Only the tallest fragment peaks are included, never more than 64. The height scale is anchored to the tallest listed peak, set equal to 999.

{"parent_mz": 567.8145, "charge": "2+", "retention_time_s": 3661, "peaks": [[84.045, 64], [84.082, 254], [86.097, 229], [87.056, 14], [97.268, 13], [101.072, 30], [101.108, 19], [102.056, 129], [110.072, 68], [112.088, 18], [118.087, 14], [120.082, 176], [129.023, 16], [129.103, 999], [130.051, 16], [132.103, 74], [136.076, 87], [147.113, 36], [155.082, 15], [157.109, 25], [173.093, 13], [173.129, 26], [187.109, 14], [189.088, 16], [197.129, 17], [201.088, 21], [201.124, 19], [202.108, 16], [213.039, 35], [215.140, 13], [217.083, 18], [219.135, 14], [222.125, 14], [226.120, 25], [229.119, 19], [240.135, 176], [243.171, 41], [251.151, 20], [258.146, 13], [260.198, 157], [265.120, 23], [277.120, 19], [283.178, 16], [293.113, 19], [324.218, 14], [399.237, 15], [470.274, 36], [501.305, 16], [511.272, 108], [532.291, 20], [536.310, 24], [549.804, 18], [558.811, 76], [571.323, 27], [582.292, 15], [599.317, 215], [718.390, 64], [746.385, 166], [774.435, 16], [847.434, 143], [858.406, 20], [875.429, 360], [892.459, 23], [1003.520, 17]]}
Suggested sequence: RELAEFEKL
Confidence: 99%
PTMs: none | Theoretical neutral mass: 1133.6081 Da | Precursor mass error: +5.6 ppm | Share of listed intensity explained: 53% | Backbone bonds with an ion: 6 of 8 | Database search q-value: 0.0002 | Protein's organism: Homo sapiens | Observed mass: 1133.614 Da
Peak labels: 84.05 E-H2O immonium, 84.08 K-NH3 immonium, 86.10 L/I immonium, 101.11 K immonium, 102.06 E immonium, 112.09 R-NH3 immonium, 120.08 F immonium, 132.10 y1, 243.17 y2-NH3, 260.20 y2, 399.24 b3, 470.27 b4, 536.31 y4, 558.81 precursor-H2O²⁺, 571.32 a5, 582.29 b5-NH3, 599.32 b5, 718.39 a6, 746.39 b6, 847.43 a7, 858.41 b7-NH3, 875.43 b7, 1003.52 b8

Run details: The sample material stems from Homo sapiens. Sample details: strain: HAP1; material: cultured cells; extract: HLA class I immunopeptides (W6/32 immunoprecipitation). No protease step here; the peptides were measured undigested. Spectra were acquired by HCD fragmentation; the instrument was Q Exactive HF.